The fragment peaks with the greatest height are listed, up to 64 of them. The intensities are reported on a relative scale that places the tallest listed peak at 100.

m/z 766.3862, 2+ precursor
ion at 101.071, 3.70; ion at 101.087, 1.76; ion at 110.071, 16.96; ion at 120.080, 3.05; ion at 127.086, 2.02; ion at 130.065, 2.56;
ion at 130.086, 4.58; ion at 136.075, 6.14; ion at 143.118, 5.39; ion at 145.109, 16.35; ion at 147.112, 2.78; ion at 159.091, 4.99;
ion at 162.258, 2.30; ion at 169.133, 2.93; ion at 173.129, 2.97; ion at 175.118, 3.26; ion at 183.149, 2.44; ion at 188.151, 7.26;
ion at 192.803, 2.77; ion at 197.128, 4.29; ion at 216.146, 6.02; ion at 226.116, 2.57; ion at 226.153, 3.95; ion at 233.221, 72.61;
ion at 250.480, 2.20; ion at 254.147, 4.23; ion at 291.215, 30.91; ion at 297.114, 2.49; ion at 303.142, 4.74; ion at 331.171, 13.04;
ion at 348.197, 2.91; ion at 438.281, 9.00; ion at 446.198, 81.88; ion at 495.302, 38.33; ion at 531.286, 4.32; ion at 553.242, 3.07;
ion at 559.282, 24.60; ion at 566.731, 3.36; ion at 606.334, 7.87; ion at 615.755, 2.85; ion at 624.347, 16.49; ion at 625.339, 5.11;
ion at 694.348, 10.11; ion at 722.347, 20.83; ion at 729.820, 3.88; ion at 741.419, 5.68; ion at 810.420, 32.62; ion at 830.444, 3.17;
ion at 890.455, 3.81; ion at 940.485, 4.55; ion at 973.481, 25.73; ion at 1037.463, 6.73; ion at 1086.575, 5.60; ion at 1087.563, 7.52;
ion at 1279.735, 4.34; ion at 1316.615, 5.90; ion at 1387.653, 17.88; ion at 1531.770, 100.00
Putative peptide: (itraq4)-ADN(deam)LYWEGFK(itraq4)
Est. probability: 0.99
Next best: none found
Monoisotopic mass: 1530.7598 Da | Bond coverage: 9 of 9 | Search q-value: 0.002
Peak identities:
* 120.080 = immonium F
* 136.075 = immonium Y
* 145.109 = cleaved tag
* 159.091 = immonium W
* 188.151 = a1
* 216.146 = b1
* 291.215 = y1
* 331.171 = b2
* 438.281 = y2
* 446.198 = b3
* 495.302 = y3
* 531.286 = a4
* 559.282 = b4
* 606.334 = y4-H2O
* 624.347 = y4
* 694.348 = a5
* 722.347 = b5
* 810.420 = y5
* 973.481 = y6
* 1037.463 = b7
* 1086.575 = y7
* 1316.615 = y9
* 1531.770 = precursor

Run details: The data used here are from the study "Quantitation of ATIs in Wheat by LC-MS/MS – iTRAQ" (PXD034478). Organisms in this study: Triticum aestivum and Triticum turgidum subsp. durum. Amylase/trypsin inhibitors (ATIs) were silenced in common wheat (Bobwhite, by RNAi) and durum wheat (Svevo, by CRISPR-Cas9 editing), and controls and silenced lines were compared by several LC-MS/MS quantitation approaches. In this iTRAQ dataset each durum or common wheat repetition combined the control cultivar (two channels) and one silenced line (two channels) in a 4-plex, fractionated into 12 high-pH fractions. Conditions of this sample: material: wholemeal flour (grain); extract: total extractable protein (50% 1-propanol, Tris-HCl, DTT), tryptic peptides; itraq mix: control cultivar (114, 116) and ATI-silenced line (115, 117). The protein sample was treated with trypsin for digestion. The spectra were recorded on Q Exactive HF.